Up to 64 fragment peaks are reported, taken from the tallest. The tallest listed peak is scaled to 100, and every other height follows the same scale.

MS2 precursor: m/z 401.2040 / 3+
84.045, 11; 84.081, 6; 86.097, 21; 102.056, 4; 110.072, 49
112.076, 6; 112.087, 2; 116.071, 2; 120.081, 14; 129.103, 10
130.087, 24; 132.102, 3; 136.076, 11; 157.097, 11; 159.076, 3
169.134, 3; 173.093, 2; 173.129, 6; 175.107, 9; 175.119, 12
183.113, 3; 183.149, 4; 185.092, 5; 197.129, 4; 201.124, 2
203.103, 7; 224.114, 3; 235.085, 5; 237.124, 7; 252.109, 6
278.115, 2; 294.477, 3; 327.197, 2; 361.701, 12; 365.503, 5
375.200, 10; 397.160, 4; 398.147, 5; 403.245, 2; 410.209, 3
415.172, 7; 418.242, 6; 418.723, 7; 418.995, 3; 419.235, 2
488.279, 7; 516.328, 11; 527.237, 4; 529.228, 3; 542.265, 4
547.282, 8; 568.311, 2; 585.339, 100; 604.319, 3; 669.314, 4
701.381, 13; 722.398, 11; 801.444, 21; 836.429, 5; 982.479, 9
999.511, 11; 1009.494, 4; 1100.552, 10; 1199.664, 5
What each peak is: 175.119: y1+ +R; 375.200: y3+ +AE; 488.279: y4+ +L; 585.339: y5+ +P; 722.398: y6+ +H; 361.701: y6++; 836.429: y7+ +N; 418.723: y7++; 999.511: y8+ +Y; 1100.552: y9+ +T; 203.103: b2+ +TT; 568.311: y5-NH3+; 410.209: y7-NH3++; 982.479: y8-NH3+; 542.265: y9-NH3++; 185.092: b2-H2O+; 175.107: a2+; 224.114: NH-CO internal; 252.109: NH internal; 278.115: YN internal; 415.172: YNH internal; 84.045: imm E-H2O; 86.097: imm L/I; 102.056: imm E; 110.072: imm H; 112.087: imm R-NH3; 136.076: imm Y
Top hit: TTYNHPLAER
Confidence: 0.99
PTMs: none; Calculated mass: 1200.5887 Da; Mass error: +1.2 ppm; Share of listed intensity explained: 61%; Bonds covered: 8 of 9; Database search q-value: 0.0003; Source protein: Protein CLEC16A (CLEC16A, Q2KHT3); Protein positions: 533-542

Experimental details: This sample is of Homo sapiens origin. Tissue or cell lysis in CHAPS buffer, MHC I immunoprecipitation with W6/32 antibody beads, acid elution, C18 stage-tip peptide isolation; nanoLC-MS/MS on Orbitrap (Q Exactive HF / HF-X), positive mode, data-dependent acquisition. The peptides went into the measurement without being digested by a protease.